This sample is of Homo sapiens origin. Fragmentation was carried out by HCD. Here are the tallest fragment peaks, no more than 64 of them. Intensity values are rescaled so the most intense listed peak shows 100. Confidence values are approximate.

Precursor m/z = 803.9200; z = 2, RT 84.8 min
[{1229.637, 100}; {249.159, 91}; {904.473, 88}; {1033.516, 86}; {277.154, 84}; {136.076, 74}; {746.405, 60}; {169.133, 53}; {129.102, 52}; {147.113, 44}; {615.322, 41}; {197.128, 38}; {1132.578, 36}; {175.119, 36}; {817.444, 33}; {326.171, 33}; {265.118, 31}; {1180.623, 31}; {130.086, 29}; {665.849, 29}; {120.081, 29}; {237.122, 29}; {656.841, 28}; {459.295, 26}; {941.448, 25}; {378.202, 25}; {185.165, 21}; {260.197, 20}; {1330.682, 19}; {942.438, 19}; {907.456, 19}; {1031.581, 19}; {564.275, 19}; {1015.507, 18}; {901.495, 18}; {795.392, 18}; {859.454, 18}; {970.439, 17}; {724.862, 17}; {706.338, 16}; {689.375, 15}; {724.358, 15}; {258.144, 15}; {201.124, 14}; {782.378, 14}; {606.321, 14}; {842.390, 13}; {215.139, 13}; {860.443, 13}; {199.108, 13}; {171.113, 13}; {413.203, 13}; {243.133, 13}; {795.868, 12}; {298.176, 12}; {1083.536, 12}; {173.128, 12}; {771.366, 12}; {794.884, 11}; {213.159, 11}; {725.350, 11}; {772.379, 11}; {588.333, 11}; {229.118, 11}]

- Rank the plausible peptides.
  IYTPVESAGTEAQIK
Estimated confidence: 0.99

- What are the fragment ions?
  y1 = 147.113, y2 = 260.197, y4 = 459.295, y5 = 588.333, y6 = 689.375, y7 = 746.405, y8 = 817.444, y9 = 904.473, y10 = 1033.516, y11 = 1132.578, y12 = 1229.637, y12++ = 615.322, y13 = 1330.682, y13++ = 665.849, b2 = 277.154, b3 = 378.202, y1-H2O = 129.102, y1-NH3 = 130.086, y10-H2O = 1015.507, y12-H2O++ = 606.321, y13-H2O++ = 656.841, a2 = 249.159, int PV-CO = 169.133, int TP-CO = 171.113, int PV = 197.128, int TP = 199.108, int VE-CO = 201.124, int VE = 229.118, int YT-CO = 237.122, int YT = 265.118, int TPV = 298.176, int PVE = 326.171, int PVES = 413.203, immonium Y = 136.076

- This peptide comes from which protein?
  Symplekin (SYMPK, Q92797), residues 433 to 447.

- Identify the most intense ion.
  Peak at m/z 1229.637, assigned y12: the last 12 residues (PVESAGTEAQIK), charge 1+.